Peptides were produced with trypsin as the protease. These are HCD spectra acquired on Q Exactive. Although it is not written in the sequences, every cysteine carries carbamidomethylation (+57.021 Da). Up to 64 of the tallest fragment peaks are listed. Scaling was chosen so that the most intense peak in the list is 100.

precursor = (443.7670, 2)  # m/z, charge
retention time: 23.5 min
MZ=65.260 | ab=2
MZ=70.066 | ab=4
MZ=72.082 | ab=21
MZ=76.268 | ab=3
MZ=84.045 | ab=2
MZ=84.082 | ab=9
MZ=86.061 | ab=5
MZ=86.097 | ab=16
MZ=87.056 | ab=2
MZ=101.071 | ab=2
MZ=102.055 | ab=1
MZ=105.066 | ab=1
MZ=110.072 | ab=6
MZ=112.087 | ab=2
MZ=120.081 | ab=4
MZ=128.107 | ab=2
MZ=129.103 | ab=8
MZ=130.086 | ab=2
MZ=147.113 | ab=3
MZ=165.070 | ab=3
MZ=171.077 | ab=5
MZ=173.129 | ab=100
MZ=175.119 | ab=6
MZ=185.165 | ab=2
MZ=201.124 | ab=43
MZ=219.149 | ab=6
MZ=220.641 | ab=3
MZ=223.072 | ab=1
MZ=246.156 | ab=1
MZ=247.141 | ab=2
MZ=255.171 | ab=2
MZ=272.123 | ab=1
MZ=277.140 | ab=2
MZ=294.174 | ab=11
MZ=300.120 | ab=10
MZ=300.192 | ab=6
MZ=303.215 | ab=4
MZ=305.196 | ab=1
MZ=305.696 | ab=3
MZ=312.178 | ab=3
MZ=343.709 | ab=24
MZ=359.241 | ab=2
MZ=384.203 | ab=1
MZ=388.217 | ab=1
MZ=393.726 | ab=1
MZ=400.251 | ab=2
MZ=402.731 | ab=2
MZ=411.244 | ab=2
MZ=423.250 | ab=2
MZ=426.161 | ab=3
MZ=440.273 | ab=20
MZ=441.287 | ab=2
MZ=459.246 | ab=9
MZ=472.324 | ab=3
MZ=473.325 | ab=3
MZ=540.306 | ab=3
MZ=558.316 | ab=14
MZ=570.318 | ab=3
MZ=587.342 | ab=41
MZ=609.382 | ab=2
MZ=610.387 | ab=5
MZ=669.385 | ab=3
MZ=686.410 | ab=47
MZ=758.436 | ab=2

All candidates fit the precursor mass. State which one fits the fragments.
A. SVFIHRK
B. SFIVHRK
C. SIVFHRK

Chosen: C (SIVFHRK).

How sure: secure
Peak assignments: 72.082 is imm. V, 84.082 is imm. K-NH3, 86.097 is imm. L/I, 110.072 is imm. H, 112.087 is imm. R-NH3, 120.081 is imm. F, 129.103 is y1-H2O, 130.086 is y1-NH3, 147.113 is y1, 173.129 is a2, 201.124 is b2, 294.174 is y4++, 300.192 is b3, 303.215 is y2, 343.709 is y5++, 384.203 is int VFH, 400.251 is y6++, 423.250 is y3-NH3, 440.273 is y3, 540.306 is int VFHR, 570.318 is y4-NH3, 587.342 is y4, 669.385 is y5-NH3, 686.410 is y5